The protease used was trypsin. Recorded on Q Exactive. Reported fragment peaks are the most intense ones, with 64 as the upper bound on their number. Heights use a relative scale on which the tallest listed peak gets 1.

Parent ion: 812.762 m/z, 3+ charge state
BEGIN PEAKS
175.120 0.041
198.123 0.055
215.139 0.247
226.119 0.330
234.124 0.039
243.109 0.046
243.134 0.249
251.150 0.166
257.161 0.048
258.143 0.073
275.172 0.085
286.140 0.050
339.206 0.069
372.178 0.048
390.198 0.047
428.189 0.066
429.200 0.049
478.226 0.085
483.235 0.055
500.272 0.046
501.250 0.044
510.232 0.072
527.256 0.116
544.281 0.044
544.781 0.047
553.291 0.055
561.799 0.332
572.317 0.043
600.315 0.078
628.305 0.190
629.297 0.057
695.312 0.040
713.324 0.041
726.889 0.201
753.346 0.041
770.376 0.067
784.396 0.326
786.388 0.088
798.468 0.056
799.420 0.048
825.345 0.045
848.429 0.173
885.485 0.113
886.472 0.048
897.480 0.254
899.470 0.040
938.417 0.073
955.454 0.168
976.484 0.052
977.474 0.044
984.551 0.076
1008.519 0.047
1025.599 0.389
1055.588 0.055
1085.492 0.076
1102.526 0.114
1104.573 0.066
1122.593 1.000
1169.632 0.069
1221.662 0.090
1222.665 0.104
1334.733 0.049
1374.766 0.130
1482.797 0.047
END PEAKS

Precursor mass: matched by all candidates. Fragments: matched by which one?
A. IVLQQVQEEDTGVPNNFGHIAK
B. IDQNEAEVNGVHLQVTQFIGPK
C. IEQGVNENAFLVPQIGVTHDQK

C, IEQGVNENAFLVPQIGVTHDQK.

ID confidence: secure
Ions assigned: 1122.593 = y10; 561.799 = y10^2; 226.119 = internal-PQ; 784.396 = y7; 897.480 = y8; 243.134 = b2; 215.139 = a2; 628.305 = y5; 955.454 = b9; 527.256 = y4; 1102.526 = b10; 1222.665 = y11 M+1; 1221.662 = y11; 275.172 = y2; 1085.492 = b10-NH3; 938.417 = b9-NH3; 258.143 = y2-NH3; 510.232 = y4-NH3; 339.206 = internal-PQI; 770.376 = b7; 1104.573 = y10-H2O; 198.123 = internal-PQ-CO; 553.291 = y10-NH3^2; 1334.733 = y12; 257.161 = y2-H2O; 390.198 = y3; 1008.519 = y9-NH3; 753.346 = b7-NH3